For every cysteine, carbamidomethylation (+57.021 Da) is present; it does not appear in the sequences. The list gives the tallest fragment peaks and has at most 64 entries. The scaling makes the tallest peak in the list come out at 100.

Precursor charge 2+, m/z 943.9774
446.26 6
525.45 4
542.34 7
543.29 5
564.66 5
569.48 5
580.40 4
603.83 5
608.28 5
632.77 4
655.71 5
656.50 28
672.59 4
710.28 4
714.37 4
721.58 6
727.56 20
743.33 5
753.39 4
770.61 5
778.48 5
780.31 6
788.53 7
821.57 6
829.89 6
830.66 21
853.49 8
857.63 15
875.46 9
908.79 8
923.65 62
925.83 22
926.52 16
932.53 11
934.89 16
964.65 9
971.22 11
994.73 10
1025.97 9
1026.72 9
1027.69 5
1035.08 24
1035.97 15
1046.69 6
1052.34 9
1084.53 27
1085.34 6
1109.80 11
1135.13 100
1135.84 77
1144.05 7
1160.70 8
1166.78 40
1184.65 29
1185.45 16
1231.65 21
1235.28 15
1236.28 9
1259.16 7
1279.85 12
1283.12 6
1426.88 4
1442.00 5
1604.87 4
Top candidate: AEEMFLGDAPVAPIYQK(+8)
Certainty: 99%
Lower-ranked matches: none close
Matched intensity: 33%; Organism: Staphylococcus aureus; Measured neutral mass: 1885.940 Da
Identified fragments: {"446.26": "y3", "542.34": "y4-NH3", "580.40": "a5", "608.28": "b5", "656.50": "y5", "721.58": "b6", "727.56": "y6", "770.61": "y14-H2O++", "778.48": "b7", "875.46": "b8-H2O", "908.79": "y16++", "923.65": "y8", "964.65": "b9", "994.73": "y9", "1109.80": "y10", "1160.70": "b11", "1166.78": "y11", "1231.65": "b12", "1279.85": "y12", "1426.88": "y13", "1604.87": "b15"}

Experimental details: Sample organism: Staphylococcus aureus subsp. aureus str. Newman. Conditions of this sample: strain: Newman; material: cells; medium: chemically defined medium without methionine; treatment: methionine addition after methionine deprivation; dose: 10 mM methionine. Protease for the digest: trypsin. Fragment m/z values are accurate only to about 0.5.